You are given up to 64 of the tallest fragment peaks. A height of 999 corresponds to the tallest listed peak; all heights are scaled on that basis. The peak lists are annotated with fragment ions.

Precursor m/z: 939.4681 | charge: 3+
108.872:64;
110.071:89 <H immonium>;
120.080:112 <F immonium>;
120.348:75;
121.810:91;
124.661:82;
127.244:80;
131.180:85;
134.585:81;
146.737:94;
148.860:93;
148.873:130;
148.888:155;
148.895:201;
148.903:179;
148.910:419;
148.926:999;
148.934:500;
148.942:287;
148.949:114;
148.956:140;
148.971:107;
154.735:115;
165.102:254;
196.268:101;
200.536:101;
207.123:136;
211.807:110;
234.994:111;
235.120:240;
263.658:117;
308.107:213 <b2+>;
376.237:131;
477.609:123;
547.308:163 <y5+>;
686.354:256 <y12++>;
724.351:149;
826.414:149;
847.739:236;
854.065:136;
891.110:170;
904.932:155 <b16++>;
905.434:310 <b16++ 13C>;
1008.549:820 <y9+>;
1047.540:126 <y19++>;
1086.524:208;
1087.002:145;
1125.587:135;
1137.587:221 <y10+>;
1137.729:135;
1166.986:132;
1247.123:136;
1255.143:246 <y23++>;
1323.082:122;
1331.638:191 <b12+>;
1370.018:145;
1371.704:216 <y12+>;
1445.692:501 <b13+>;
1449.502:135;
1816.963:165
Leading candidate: FC[+57.0215]NTLSGRPNALNPHEPQHVAESIK (prob. 0.90)
Mods: carbamidomethylation on C2
Chemical formula: C121H190N38O38S
Intensity explained: 32%
Bonds covered: 7 of 24
Protein: Lipoyl synthase (lipA, A0A2M8TQ23)
Protein's organism: Prevotella intermedia
Measured neutral mass: 2815.382 Da
Order taken from the database: F1-C2, N3-S6, G7-L12, P14-H15, P17-V20, A21-K25

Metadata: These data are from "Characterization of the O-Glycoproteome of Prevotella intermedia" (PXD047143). In terms of species, the sample is from Prevotella intermedia ATCC 25611 = DSM 20706. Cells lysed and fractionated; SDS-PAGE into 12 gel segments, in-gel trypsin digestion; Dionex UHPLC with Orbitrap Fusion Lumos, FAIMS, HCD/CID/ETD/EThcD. Sample conditions: strain: ATCC 25611. Digestion protease: trypsin. Measured on Orbitrap Fusion Lumos.